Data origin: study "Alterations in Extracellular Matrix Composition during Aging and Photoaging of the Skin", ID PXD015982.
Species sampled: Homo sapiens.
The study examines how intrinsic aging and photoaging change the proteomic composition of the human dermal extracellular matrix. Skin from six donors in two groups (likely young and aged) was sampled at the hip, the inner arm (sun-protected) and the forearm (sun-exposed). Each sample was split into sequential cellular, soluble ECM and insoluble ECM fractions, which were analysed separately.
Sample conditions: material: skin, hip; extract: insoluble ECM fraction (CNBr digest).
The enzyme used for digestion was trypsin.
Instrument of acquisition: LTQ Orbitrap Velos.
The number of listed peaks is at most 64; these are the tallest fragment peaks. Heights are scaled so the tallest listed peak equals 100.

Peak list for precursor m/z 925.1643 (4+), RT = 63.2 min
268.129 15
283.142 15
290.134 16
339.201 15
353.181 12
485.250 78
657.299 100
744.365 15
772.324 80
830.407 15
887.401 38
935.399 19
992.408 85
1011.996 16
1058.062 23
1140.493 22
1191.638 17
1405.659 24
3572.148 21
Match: GPQGHQGPAGPP(ox)GPPGPP(ox)GPPGVSGGGYDFGYDGDFYR
Est. probability: 10%
Runners-up: GPQGHQGPAGPPGPP(ox)GPPGPP(ox)GVSGGGYDFGYDGDFYR [10%]; GPQGHQGPAGPP(ox)GPPGPPGPP(ox)GVSGGGYDFGYDGDFYR [10%]; GPQGHQGPAGPPGPP(ox)GPP(ox)GPPGVSGGGYDFGYDGDFYR [10%]
Localization is not certain.
Fragment ions for the leading candidate:
| m/z | ion |
|---|---|
| 485.250 | y3 |
| 657.299 | y5 |
| 772.324 | y6 |
| 935.399 | y7 |
| 992.408 | y8 |
| 283.142 | b3 |
| 830.407 | b9 |
| 887.401 | b10 |
| 1405.659 | b16 |
| 1011.996 | b23++ |
| 268.129 | int. GPP(ox) |